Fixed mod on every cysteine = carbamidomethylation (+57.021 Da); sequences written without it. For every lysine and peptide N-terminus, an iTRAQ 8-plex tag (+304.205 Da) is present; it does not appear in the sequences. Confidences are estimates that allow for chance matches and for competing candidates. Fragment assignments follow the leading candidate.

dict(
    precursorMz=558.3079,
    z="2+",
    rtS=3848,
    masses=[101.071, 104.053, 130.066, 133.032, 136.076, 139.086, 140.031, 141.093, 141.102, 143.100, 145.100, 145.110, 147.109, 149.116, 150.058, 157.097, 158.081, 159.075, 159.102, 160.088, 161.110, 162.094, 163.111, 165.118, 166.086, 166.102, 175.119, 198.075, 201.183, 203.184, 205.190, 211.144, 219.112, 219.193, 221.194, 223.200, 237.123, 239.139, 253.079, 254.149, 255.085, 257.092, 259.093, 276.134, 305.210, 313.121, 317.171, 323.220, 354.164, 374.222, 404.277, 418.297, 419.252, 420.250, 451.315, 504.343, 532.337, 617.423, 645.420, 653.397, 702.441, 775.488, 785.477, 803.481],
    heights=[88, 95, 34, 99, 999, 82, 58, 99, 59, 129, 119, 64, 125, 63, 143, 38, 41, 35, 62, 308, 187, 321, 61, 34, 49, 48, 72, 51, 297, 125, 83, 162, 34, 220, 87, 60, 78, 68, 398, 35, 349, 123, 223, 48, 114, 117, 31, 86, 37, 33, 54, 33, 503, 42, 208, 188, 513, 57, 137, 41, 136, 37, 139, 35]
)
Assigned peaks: 150.058 is y1, 313.121 is y2, 419.252 is b1, 532.337 is b2, 645.420 is b3, 702.441 is b4, 803.481 is b5, 785.477 is b5-H2O, 504.343 is a2, 617.423 is a3, 775.488 is a5, 104.053 is immonium M, 136.076 is immonium Y, 305.210 is whole tag
Plausible peptides:
1. NLIGTYM 0.99
Mods: only the fixed ones
Molecular formula: C43[13C]7H82N11[15N]O14S
Calculated mass: 1114.5999 Da
Error: +1.2 ppm
Share of listed intensity explained: 38%
Backbone bonds with an ion: 6 of 6
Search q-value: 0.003
Taxon: Homo sapiens
Observed mass: 1114.601 Da
Order taken from the database: none

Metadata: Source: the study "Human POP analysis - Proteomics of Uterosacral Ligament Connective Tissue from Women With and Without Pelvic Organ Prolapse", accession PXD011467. Origin (species): Homo sapiens. Experimental condition: material: uterosacral ligament connective tissue. enzyme=trypsin. The mass spectrometer was Q Exactive.